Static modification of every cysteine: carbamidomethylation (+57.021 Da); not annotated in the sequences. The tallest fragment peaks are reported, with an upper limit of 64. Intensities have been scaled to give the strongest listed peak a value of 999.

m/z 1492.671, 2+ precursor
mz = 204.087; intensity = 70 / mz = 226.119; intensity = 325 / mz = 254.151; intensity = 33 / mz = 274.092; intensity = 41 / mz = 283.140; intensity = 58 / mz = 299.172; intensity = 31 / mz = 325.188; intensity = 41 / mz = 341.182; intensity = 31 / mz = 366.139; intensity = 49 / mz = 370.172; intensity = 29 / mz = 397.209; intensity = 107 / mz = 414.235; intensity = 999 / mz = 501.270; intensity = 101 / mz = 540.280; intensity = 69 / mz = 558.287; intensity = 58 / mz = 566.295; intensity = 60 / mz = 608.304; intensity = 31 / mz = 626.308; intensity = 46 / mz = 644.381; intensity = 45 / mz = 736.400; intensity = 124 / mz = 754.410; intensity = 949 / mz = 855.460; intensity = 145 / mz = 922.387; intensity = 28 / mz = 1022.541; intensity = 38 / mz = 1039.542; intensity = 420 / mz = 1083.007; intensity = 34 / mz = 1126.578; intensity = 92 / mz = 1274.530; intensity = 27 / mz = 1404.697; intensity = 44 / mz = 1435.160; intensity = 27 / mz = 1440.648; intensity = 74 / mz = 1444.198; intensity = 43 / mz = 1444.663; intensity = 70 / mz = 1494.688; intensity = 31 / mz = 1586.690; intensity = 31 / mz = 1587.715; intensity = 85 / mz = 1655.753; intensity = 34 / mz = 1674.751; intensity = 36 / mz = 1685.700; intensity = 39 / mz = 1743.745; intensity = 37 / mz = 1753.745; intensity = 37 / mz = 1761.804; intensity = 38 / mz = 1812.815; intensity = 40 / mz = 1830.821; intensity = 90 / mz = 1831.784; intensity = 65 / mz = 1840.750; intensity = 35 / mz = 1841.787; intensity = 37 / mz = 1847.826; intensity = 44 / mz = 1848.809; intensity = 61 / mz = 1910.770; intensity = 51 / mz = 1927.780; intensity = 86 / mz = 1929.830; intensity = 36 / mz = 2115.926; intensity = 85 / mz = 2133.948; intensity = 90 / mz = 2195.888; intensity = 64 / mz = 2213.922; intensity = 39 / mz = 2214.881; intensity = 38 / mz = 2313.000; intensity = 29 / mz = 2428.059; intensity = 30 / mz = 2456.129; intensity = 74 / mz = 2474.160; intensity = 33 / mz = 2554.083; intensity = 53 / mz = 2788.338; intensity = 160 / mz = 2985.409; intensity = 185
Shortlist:
* ALASIYSPDHSSNNFS(ph)SSPSTPVGSPQGL	favoured
* ALASIYSPDHSSNNFSS(ph)SPSTPVGSPQGL	outside chance
Labelled peaks (first sequence):
414.235	y4
501.270	y5
558.287	y6
754.410	y8
855.460	y9
1039.542	y11
1126.578	y12
1929.830	y19
299.172	y3-18
397.209	y4-17
540.280	y6-18
736.400	y8-18
325.188	b4-18
1440.648	b14-17
1587.715	b15-17
1840.750	b17-18
1847.826	b18-98
1927.780	b18-18
2213.922	b21-17
2554.083	b25-17
226.119	internal PQ
254.151	internal PVG
283.140	internal PQG
341.182	internal PVGS
370.172	internal GSPQ
566.295	internal PVGSPQ

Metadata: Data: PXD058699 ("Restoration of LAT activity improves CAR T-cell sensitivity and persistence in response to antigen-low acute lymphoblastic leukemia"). The sample is from Homo sapiens. Proteolysis was carried out with trypsin. The experiment used Q Exactive HF-X as its mass spectrometer. Fragment m/z values are singly charged equivalents where a charge could be assigned, and as recorded otherwise.